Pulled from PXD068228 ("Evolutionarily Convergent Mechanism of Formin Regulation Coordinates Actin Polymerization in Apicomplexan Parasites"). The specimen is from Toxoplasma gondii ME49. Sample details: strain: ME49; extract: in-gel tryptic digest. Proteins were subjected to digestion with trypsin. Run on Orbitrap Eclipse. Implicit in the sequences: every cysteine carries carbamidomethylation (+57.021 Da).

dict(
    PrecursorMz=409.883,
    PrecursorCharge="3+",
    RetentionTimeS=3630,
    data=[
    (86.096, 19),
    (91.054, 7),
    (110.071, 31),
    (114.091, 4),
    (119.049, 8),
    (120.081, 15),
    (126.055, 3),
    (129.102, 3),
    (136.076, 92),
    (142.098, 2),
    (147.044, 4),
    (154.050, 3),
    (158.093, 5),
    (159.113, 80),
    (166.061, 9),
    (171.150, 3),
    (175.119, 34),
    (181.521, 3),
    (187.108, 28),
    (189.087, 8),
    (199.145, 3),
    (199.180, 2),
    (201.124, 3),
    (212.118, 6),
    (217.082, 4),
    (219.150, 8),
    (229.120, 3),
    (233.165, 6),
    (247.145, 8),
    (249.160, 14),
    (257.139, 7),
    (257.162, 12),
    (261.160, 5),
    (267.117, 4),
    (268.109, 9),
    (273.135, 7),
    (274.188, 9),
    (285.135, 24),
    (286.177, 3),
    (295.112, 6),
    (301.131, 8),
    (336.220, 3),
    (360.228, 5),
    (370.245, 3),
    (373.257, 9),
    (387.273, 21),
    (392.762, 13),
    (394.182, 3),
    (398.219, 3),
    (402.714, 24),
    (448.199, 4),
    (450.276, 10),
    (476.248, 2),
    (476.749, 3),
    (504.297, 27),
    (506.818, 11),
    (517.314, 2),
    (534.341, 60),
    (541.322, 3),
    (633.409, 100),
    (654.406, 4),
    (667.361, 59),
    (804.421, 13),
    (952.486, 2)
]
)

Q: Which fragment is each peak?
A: 86.096 = Imm-L/I, 110.071 = Imm-H, 120.081 = Imm-F, 136.076 = Imm-Y, 158.093 = y1-NH3, 171.150 = int(VV-CO), 175.119 = y1, 199.145 = int(VV), 233.165 = int(IF-CO), 249.160 = a2, 257.139 = int(FH-CO), 257.162 = y2-NH3, 261.160 = int(IF), 267.117 = int(YM-CO), 273.135 = int(HY-CO), 274.188 = y2, 285.135 = int(FH), 295.112 = int(YM), 301.131 = int(HY), 373.257 = y3, 394.182 = int(YMV), 398.219 = int(IFH), 402.714 = y6++, 448.199 = int(FHY), 476.248 = y7++, 476.749 = y7++ 13C, 504.297 = y4, 667.361 = y5, 804.421 = y6

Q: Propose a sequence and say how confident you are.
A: YIFHYMVVR (firm)
Further peaks fit a co-eluting peptide: SVVFLVR (2+), giving 187.108 = b2, 286.177 = b3, 387.273 = y3, 534.341 = y4, 633.409 = y5